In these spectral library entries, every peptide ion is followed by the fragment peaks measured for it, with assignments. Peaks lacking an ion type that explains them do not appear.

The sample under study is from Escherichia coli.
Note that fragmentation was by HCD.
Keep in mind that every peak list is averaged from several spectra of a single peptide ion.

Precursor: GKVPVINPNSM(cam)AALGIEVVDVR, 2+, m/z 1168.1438
```text
- 158.09  48 = y1-NH3
- 175.12  249 = y1
- 185.13  78 = int AL
- 186.12  204 = b2
- 228.13  55 = int IN
- 242.15  45 = int ALG
- 256.17  39 = int AAL
- 257.16  52 = y2-NH3
- 267.18  130 = b3-H2O
- 274.19  999 = y2
- 285.19  145 = b3
- 296.20  47 = int VPV
- 299.13  33 = int PNS
- 310.21  146 = int PVI
- 382.24  45 = b4
- 389.21  38 = y3
- 481.31  44 = b5
- 587.35  66 = y5
- 594.40  56 = b6
- 716.39  46 = y6
- 886.50  124 = y8
- 999.58  175 = y9
- 1070.62  40 = y10
- 1141.66  97 = y11
```
Match confidence: high, 99%

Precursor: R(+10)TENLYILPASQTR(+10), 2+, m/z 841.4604
```text
- 101.07  207 = imm Q
- 136.08  999 = imm Y
- 167.12  172 = y1-H2O
- 185.13  681 = y1
- 256.13  194 = int PAS
- 397.21  171 = b3
- 624.33  190 = b5
- 669.35  464 = y6
- 782.44  263 = y7
- 787.40  298 = b6
- 832.45  750 = parent-H2O++
- 872.49  245 = a7
- 895.53  227 = y8
- 900.48  346 = b7
- 985.57  334 = a8
- 1013.56  419 = b8
- 1058.59  331 = y9
```
Match confidence: high, 99%